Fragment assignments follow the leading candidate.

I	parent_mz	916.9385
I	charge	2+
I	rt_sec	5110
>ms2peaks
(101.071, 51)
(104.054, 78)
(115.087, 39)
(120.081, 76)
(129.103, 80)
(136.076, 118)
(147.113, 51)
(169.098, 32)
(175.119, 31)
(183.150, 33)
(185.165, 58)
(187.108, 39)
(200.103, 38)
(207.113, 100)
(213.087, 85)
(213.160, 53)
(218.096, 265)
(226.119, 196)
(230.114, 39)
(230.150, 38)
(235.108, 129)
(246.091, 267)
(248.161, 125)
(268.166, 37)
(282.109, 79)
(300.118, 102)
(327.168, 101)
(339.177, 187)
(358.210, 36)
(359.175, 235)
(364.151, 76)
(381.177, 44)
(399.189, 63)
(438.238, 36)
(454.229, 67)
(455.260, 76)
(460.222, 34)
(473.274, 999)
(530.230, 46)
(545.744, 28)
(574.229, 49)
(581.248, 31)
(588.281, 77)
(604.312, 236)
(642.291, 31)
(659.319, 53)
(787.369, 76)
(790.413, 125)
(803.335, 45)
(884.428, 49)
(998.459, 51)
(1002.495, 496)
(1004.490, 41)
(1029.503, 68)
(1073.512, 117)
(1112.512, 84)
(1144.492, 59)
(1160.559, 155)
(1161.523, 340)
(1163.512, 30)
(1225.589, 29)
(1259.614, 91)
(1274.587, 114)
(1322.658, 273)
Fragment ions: y1+ +R 175.119, y8+ 884.428, y10+ +NN 1112.512, y11+ +L 1225.589, y12+ +P 1322.658, b2+ +YA 235.108, b3+ +E 364.151, a2+ 207.113, immonium F 120.081, immonium Y 136.076
Possible identities:
1) YAEFPLNNSFFGEAAR, very likely
Elemental formula: C85H117N21O25; Calculated monoisotopic mass: 1831.8529 Da; Error: +5.2 ppm; Cleavages seen: 7 of 15; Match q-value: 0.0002
Apparently also in the isolation window: NMITGAAQMDGAILVVSAPDSVMPQTK, 3+, precursor 915.80. Ions: y1+ 147.113, b2+ 246.091, y2+ 248.161, b3+ 359.175, b4+ 460.222, y4+ 473.274, b6+ 588.281, y5+ 604.312, b7+ 659.319, y7+ 790.413, y9+ 1002.495, y11+ 1160.559, b13+ 1274.587

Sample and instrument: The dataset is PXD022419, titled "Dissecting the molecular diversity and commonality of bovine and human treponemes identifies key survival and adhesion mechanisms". Sample details: organism: Treponema sp. T19; material: cell pellet. The protease used was trypsin. Mass spectrometer: Q Exactive.